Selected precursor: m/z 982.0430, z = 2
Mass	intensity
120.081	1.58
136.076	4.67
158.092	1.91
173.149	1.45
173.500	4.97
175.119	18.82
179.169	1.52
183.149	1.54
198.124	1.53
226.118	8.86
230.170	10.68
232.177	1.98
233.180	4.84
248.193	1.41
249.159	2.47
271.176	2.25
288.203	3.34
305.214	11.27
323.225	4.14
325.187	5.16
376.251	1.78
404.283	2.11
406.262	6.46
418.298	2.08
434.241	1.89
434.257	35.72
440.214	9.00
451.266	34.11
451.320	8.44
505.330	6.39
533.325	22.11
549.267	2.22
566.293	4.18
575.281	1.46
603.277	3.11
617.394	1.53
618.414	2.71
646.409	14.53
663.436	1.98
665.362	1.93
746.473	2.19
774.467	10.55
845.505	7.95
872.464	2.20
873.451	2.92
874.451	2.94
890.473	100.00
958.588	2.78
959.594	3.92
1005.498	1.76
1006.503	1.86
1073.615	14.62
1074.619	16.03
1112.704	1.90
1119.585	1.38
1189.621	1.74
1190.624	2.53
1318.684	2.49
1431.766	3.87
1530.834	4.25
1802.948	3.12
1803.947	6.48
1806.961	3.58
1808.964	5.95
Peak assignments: y(7) at 890.473, b(1) at 434.257, y(3) at 451.266, b(2) at 533.325, y(1) at 175.119, b(7) isotope at 1074.619, b(7) at 1073.615, b(3) at 646.409, tag ion at 305.214, b(4) at 774.467, DPQV internal at 440.214, PQ internal at 226.118, b(5) at 845.505, a(1) at 406.262, a(2) at 505.330, PQV internal at 325.187, immonium Y at 136.076, y(4) at 566.293, y(2) at 288.203, PQVDY internal at 603.277, y(7)-NH3 isotope at 874.451, y(7)-NH3 at 873.451, b(6) at 958.588, a(3) at 618.414, y(10) isotope at 1190.624, y(2)-NH3 at 271.176, y(4)-NH3 at 549.267, y(7)-H2O at 872.464, a(4) at 746.473, y(5) at 665.362, y(1)-NH3 at 158.092, y(3)-NH3 at 434.241, y(8) isotope at 1006.503, y(8) at 1005.498, y(10) at 1189.621, PQ-CO internal at 198.124
Peptide candidates:
1) [+304.2071]-EVLQALDPQVDYLR | 0.99
Modified residues: a TMTpro tag on the N-terminus
Calculated monoisotopic mass: 1962.0747 Da
Taxon: Rattus norvegicus
Observed mass: 1962.071 Da

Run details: The sample originates from Rattus norvegicus. Sample conditions: material: whole brain. The protease here was trypsin. Note that the data were acquired on Orbitrap Fusion with HCD fragmentation.